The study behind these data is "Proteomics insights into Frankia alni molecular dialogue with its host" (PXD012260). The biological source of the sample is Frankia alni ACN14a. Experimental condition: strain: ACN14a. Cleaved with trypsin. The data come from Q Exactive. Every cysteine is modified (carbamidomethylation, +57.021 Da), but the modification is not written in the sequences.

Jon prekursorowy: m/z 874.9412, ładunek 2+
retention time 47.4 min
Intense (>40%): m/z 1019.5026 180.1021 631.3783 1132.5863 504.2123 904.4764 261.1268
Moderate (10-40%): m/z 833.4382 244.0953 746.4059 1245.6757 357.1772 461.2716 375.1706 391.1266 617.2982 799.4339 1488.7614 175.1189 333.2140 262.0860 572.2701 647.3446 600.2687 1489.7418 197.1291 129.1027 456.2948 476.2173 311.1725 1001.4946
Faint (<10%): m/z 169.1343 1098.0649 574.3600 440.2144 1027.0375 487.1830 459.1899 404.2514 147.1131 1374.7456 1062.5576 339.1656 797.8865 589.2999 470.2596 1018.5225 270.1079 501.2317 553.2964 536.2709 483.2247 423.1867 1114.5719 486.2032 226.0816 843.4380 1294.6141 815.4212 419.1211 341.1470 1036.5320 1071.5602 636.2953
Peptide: LM[Oxidation]NELIDASN[Deamidated]GLGASVK - 0.99
Precursor error: +0.9 ppm
Protein match: Small ribosomal subunit protein uS7 (rpsG, Q0RRS5)
Position in protein: 120-136
Organism: Frankia alni
Precursor neutral mass: 1747.868 Da
Order not fixed by the main ion series: L1-M2, S15-V16
Identified fragments: y(1) at 147.11; y(3) at 333.21; y(4) at 404.25; y(5) at 461.27; y(6) at 574.36; y(7) at 631.38; y(8) at 746.41; y(9) at 833.44; y(10) at 904.48; y(11) at 1019.50; y(12) at 1132.59; y(13) at 1245.68; y(15) at 1488.76; b(2) at 261.13; b(3) at 375.17; b(4) at 504.21; b(5) at 617.30; y(1)-H2O at 129.10; y(9)-H2O at 815.42; y(11)-H2O at 1001.49; y(12)-H2O at 1114.57; b(2)-CH4SO at 197.13; b(3)-CH4SO at 311.17; b(4)-CH4SO at 440.21; b(4)-H2O at 486.20; b(4)-NH3 at 487.18; b(5)-CH4SO at 553.30; b(5)-NH3 at 600.27; a(4) at 476.22; a(5) at 589.30; internal-NE-H2O at 226.08; internal-NE at 244.10; internal-M[Oxidation]N at 262.09; internal-NEL-H2O at 339.17; internal-NEL at 357.18; internal-M[Oxidation]NE at 391.13; internal-NELI at 470.26